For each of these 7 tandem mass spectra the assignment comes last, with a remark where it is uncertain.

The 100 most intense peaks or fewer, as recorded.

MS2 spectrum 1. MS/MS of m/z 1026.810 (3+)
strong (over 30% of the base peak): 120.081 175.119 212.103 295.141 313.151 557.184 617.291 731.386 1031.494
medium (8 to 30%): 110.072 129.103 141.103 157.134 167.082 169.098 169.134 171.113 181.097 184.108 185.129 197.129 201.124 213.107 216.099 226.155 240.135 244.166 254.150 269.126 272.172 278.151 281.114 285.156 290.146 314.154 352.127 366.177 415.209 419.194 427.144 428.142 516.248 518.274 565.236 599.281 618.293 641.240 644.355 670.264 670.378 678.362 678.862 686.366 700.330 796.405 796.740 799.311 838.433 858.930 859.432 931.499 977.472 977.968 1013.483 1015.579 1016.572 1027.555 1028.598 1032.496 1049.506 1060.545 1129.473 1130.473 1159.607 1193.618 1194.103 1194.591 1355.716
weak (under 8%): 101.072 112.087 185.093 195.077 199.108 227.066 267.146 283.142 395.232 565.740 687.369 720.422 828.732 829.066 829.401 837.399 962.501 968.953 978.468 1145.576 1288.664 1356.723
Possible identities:
1. VLEGFEQIDRTMELLES(ph)YGGGN(deam)GLVDR (doubtful, 35%)
What each peak is: 101.072 -> Imm-Q | 112.087 -> Imm-R-NH3 | 120.081 -> Imm-F | 175.119 -> y1 | 290.146 -> y2 | 1013.483 -> b9-H2O | 1031.494 -> b9 | 1032.496 -> b9+i | 1288.664 -> b11

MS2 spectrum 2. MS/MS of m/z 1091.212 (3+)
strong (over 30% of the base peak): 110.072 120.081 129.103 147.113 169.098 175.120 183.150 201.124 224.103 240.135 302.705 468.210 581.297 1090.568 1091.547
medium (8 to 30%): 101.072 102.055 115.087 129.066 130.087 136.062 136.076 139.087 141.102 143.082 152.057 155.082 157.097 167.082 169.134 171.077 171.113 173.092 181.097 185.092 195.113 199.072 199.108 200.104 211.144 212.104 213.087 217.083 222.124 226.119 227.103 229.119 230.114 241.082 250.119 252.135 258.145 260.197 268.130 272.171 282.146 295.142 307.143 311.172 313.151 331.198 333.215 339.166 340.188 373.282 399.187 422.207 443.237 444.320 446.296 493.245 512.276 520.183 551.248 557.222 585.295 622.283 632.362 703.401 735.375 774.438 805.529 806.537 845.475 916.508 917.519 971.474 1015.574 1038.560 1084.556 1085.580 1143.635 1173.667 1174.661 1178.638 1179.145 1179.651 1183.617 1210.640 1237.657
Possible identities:
1. ATS(ph)PTAELPTTGVEEEKLVAQGM(ox)AATFALLK selected as M+1 (leaning, 70%)
2. ATSPT(ph)AELPTTGVEEEKLVAQGM(ox)AATFALLK selected as M+1 (doubtful, 10%)
The doubt is over which residue is modified.
What each peak is for the leading candidate: 101.072 -> Imm-Q | 102.055 -> Imm-E | 120.081 -> Imm-F | 129.103 -> y1-H2O | 130.087 -> y1-NH3 | 147.113 -> y1 | 155.082 -> b2-H2O | 173.092 -> b2 | 260.197 -> y2 | 339.166 -> b4-H3PO4 | 373.282 -> y3 | 444.320 -> y4 | 520.183 -> b5-H2O | 845.475 -> y16-NH3(2+) | 1038.560 -> y10 | 1173.667 -> y12-CH4SO | 1174.661 -> y12-CH4SO+i | 1178.638 -> y23-CH4SO(2+) | 1179.145 -> y23-CH4SO(2+)+i | 1179.651 -> y23-CH4SO(2+)+2i | 1210.640 -> y23(2+) | 1237.657 -> y12

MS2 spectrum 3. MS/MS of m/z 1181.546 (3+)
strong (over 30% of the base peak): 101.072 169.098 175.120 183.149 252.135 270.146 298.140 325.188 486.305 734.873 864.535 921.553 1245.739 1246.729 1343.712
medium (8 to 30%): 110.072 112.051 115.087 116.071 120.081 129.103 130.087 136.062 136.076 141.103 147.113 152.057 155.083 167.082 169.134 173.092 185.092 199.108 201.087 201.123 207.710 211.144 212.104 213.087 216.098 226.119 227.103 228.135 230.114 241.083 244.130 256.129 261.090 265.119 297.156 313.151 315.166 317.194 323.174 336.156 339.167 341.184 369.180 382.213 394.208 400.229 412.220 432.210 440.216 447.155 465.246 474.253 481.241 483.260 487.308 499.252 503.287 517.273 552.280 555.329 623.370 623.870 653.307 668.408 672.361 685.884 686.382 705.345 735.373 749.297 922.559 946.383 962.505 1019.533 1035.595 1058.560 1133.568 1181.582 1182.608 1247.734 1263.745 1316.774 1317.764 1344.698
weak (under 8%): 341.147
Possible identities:
1. TTQTSDDSQFDSTSGASPATAAAPLNGPVLS(ph)PTIR selected as M+1 (fairly confident, 85%)
PTMs: phosphorylation on S31
Share of listed intensity explained: 48%
Source protein: Uncharacterized protein (NCU00619, Q7SI33)
Taxon: Neurospora crassa
Order taken from the database: T1-T4, S5-D7, S8-A23, P24-L25, P28-L30, P32-I34
What each peak is: 101.072 -> Imm-Q | 120.081 -> Imm-F | 175.120 -> y1 | 185.092 -> b2-H2O | 216.098 -> int(SGA) | 226.119 -> int(ATA-H2O) | 244.130 -> int(ATA) | 252.135 -> int(PAT-H2O) | 256.129 -> int(ASP) | 270.146 -> int(PAT) | 313.151 -> b3-H2O | 315.166 -> int(ATAA) | 325.188 -> int(PLN) | 341.184 -> int(PATA) | 412.220 -> int(PATAA) | 432.210 -> b4 | 483.260 -> int(PATAAA) | 486.305 -> y4 | 487.308 -> y4+i | 555.329 -> y5-H3PO4 | 623.370 -> y12-H3PO4(2+) | 623.870 -> y12-H3PO4(2+)+i | 653.307 -> y5 | 668.408 -> y6-H3PO4 | 672.361 -> y12(2+) | 749.297 -> b7 | 864.535 -> y8-H3PO4 | 921.553 -> y9-H3PO4 | 922.559 -> y9-H3PO4+i | 946.383 -> b9-H2O | 962.505 -> y8 | 1019.533 -> y9 | 1035.595 -> y10-H3PO4 | 1133.568 -> y10 | 1245.739 -> y12-H3PO4 | 1316.774 -> y13-H3PO4 | 1343.712 -> y12

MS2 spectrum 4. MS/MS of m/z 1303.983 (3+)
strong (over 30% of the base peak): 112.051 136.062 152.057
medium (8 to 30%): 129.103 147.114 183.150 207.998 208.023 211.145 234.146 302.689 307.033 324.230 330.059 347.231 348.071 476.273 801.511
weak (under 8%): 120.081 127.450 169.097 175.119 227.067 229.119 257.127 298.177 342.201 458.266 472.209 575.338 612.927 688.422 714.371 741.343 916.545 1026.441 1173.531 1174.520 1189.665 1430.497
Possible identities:
1. SLTGGTNNNGQFPASSEVS(ph)PLLIVQQC(cam)LDLLVELSK selected as M+1 (tentative, 55%)
2. SLTGGTNNNGQFPAS(ph)SEVSPLLIVQQC(cam)LDLLVELSK selected as M+1 (doubtful, 10%)
3. SLTGGTNNNGQFPASS(ph)EVSPLLIVQQC(cam)LDLLVELSK selected as M+1 (doubtful, 10%)
4. S(ph)LTGGTNNNGQFPASSEVSPLLIVQQC(cam)LDLLVELSK selected as M+1 (doubtful, 5%)
The doubt is over which residue is modified.
What each peak is for the leading candidate: 120.081 -> Imm-F | 129.103 -> y1-H2O | 147.114 -> y1 | 234.146 -> y2 | 324.230 -> int(PLL) | 347.231 -> y3 | 458.266 -> y4-H2O | 472.209 -> int(PASSE) | 476.273 -> y4 | 575.338 -> y5 | 688.422 -> y6 | 714.371 -> y12-H2O(2+) | 801.511 -> y7 | 916.545 -> y8 | 1173.531 -> b12-H2O | 1174.520 -> b12-NH3 | 1189.665 -> y10

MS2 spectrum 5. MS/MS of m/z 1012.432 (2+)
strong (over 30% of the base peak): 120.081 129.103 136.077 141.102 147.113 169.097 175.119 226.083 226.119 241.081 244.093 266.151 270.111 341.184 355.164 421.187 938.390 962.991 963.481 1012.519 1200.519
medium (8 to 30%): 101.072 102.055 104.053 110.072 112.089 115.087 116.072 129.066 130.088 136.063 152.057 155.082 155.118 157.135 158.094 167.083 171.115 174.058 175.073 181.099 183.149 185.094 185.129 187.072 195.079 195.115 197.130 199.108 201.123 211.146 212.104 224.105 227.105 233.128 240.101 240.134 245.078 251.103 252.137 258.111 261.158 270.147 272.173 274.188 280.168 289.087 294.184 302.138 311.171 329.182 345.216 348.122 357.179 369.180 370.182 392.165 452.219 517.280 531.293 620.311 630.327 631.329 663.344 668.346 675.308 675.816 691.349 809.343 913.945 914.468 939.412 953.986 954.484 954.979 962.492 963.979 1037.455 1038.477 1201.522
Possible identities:
1. SSS(ph)LPGDVYVESSVDMDR selected as M+1 (tentative, 60%)
2. S(ph)SSLPGDVYVESSVDMDR selected as M+1 (doubtful, 25%)
The doubt is over which residue is modified.
Source protein: MFS transporter (NCU07985, Q7SAQ4)
Taxon: Neurospora crassa
What each peak is for the leading candidate: 102.055 -> Imm-E | 104.053 -> Imm-M | 136.077 -> Imm-Y | 158.094 -> y1-NH3 | 175.073 -> b2 | 175.119 -> y1 | 244.093 -> b3-H3PO4 | 357.179 -> b4-H3PO4 | 421.187 -> y3 | 809.343 -> y7 | 938.390 -> y8 | 1037.455 -> y9 | 1200.519 -> y10 | 1201.522 -> y10+i

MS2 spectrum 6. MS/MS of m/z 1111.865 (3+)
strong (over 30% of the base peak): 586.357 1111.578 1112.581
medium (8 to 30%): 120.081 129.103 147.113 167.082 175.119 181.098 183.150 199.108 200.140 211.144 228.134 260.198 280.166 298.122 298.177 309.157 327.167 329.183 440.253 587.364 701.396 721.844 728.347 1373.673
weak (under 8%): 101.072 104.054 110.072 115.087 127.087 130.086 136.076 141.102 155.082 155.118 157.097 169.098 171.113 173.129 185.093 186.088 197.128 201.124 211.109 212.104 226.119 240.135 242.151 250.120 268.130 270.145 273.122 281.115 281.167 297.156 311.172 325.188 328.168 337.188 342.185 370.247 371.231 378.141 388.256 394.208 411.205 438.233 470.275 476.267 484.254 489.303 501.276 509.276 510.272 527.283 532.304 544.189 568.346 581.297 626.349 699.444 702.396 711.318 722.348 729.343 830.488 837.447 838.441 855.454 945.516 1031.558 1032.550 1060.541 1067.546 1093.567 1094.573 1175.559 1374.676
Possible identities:
1. NITPSLGTAPIMSGQNPLS(ph)PTDDDMLPTQLK selected as M+1 (fairly confident, 90%)
PTMs: phosphorylation on S19
Share of listed intensity explained: 47%
Source protein: Rho guanyl nucleotide exchange factor (cdc24, Q7S4Y3)
Taxon: Neurospora crassa
Order taken from the database: N1-I2, P4-L6, G7-A9, P10-S19, P20-T21
What each peak is: 101.072 -> Imm-Q | 104.054 -> Imm-M | 129.103 -> y1-H2O | 130.086 -> y1-NH3 | 147.113 -> y1 | 200.140 -> a2 | 211.109 -> b2-NH3 | 228.134 -> b2 | 260.198 -> y2 | 270.145 -> int(TAP) | 273.122 -> int(SGQ) | 280.166 -> int(PSL-H2O) | 281.167 -> int(PSL-H2O)+i | 298.177 -> int(PSL) | 309.157 -> int(PTQ-H2O) | 311.172 -> b3-H2O | 325.188 -> int(NPL) | 327.167 -> int(PTQ) | 328.168 -> int(PTQ)+i | 329.183 -> b3 | 342.185 -> int(PIM) | 370.247 -> y3-H2O | 371.231 -> y3-NH3 | 378.141 -> int(PLS(ph)) | 388.256 -> y3 | 440.253 -> int(LPTQ) | 489.303 -> y4 | 527.283 -> int(PSLGTA) | 544.189 -> int(PTDDD) | 568.346 -> y5-H2O | 586.357 -> y5 | 587.364 -> y5+i | 626.349 -> b6 | 699.444 -> y6 | 721.844 -> y13-H3PO4(2+) | 722.348 -> y13-H3PO4(2+)+i | 830.488 -> y7 | 837.447 -> b9-H2O | 838.441 -> b9-NH3 | 855.454 -> b9 | 945.516 -> y8 | 1060.541 -> y9 | 1175.559 -> y10 | 1373.673 -> y12 | 1374.676 -> y12+i

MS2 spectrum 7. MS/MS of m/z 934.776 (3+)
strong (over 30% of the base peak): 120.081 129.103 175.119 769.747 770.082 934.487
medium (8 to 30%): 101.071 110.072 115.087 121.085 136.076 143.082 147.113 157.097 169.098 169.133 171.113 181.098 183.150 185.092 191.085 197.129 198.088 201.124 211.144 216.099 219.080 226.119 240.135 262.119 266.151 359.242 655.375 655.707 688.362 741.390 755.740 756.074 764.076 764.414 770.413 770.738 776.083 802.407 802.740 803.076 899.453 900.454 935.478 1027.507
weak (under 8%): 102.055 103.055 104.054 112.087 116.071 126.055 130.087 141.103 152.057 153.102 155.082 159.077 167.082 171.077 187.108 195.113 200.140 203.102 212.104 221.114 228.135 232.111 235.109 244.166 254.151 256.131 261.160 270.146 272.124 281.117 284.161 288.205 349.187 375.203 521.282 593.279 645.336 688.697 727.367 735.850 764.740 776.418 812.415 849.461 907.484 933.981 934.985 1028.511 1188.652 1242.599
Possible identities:
1. VSETAQSPVTGASTPM(ox)SQGASANMHALR (fairly confident, 90%)
PTMs: oxidation on M16
Share of listed intensity explained: 16%
Source protein: Translation initiation factor eIF2B subunit beta (NCU08952, Q1K6L3)
Taxon: Neurospora crassa
Order taken from the database: V1-S2, E3-V9, T10-M16, S17-Q18, G19-S21, N23-H25
What each peak is: 101.071 -> Imm-Q | 102.055 -> Imm-E | 104.054 -> Imm-M | 110.072 -> Imm-H | 112.087 -> Imm-R-NH3 | 169.098 -> b2-H2O | 175.119 -> y1 | 187.108 -> b2 | 288.205 -> y2 | 359.242 -> y3 | 741.390 -> y6 | 812.415 -> y7 | 899.453 -> b9 | 900.454 -> b9+i | 1027.507 -> y10 | 1028.511 -> y10+i | 1242.599 -> y12

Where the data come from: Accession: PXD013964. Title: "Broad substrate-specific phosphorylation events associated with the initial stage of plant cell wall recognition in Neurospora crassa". Sample from Neurospora crassa. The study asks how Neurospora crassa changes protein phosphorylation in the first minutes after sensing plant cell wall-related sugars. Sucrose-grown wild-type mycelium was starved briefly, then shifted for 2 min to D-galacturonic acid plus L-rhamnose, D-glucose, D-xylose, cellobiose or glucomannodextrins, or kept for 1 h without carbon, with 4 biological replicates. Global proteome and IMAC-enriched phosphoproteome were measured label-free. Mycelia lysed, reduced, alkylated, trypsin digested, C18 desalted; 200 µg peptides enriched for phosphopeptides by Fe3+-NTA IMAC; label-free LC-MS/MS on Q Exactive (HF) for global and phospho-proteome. Proteins were proteolysed with trypsin.